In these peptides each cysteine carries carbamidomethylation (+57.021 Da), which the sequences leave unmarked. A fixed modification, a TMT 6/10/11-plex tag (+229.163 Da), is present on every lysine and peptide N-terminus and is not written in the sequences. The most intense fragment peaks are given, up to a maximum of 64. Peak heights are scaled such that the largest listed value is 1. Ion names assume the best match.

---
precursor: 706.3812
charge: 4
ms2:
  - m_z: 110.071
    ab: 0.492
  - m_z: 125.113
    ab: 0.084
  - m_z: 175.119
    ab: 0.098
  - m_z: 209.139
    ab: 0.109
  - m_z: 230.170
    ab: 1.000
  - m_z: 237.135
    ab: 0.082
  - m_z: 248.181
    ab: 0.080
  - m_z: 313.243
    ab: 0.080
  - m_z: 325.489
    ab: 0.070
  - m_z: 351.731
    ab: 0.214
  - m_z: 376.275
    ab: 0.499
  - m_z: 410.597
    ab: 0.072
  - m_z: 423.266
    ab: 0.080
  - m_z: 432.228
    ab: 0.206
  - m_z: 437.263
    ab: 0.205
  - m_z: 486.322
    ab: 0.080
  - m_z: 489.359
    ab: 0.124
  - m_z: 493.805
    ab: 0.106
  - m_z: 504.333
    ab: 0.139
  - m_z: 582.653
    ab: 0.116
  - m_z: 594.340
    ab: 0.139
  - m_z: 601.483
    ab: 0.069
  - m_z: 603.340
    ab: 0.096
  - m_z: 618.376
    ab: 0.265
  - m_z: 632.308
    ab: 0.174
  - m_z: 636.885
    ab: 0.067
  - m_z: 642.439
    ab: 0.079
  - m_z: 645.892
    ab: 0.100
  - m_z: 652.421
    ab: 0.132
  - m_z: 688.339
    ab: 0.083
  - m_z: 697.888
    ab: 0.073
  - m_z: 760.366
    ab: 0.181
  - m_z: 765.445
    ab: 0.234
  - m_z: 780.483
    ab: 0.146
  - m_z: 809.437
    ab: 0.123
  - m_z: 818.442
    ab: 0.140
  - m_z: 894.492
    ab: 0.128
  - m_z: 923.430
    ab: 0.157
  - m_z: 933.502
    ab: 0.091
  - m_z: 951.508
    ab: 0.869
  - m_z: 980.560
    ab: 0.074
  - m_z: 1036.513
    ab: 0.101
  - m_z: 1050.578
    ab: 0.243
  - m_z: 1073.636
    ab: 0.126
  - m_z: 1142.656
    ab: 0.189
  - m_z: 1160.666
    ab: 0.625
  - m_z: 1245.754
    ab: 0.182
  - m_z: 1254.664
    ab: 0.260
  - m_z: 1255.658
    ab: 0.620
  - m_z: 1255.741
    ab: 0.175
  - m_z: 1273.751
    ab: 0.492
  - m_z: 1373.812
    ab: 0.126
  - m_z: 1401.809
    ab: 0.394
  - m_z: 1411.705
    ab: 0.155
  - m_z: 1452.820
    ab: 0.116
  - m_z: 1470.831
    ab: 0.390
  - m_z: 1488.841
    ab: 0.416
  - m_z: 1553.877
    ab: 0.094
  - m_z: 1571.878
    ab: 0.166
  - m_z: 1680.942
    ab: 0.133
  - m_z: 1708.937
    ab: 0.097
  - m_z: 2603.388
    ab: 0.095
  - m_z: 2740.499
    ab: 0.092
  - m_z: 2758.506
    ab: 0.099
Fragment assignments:
cleaved tag	230.170
y6+	951.508
b7+	1160.666
y1+	376.275
b8+	1273.751
imm. H	110.071
b10+	1488.841
b9+	1401.809
b10-H2O+	1470.831
y3+	618.376
y7+	1050.578
y4+	765.445
b2++	351.731
b4++	437.263
b7-H2O+	1142.656
a8+	1245.754
b8-H2O+	1255.741
b11-CH4SO+	1571.878
b11++	818.442
y2+	504.333
y5+	894.492
b6+	1073.636
a9+	1373.812
b11-H2O++	809.437
HV-CO internal	209.139
b5++	493.805
b12-CH4SO+	1708.937
y6-H2O+	933.502
HV internal	237.135
y2-H2O+	486.322
Proposed peptide: KDGNISSIQSM(+15.99)HVGEFNQK (almost certain, 99%)
Modifications: oxidation on M11
Monoisotopic mass: 2821.5001 Da
Precursor mass error: -1.6 ppm
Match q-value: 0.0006
Protein match: Solute carrier family 12 member 1 (Slc12a1, P55014)
Protein positions: 872-890
Protein's organism: Mus musculus
Precursor neutral mass: 2821.496 Da

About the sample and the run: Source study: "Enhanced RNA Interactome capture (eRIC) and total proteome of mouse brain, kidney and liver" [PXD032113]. The sample material stems from Mus musculus. Sample conditions: strain: C57BL/6J; genotype: wild type. Digest: trypsin. MS used: Orbitrap Fusion Lumos.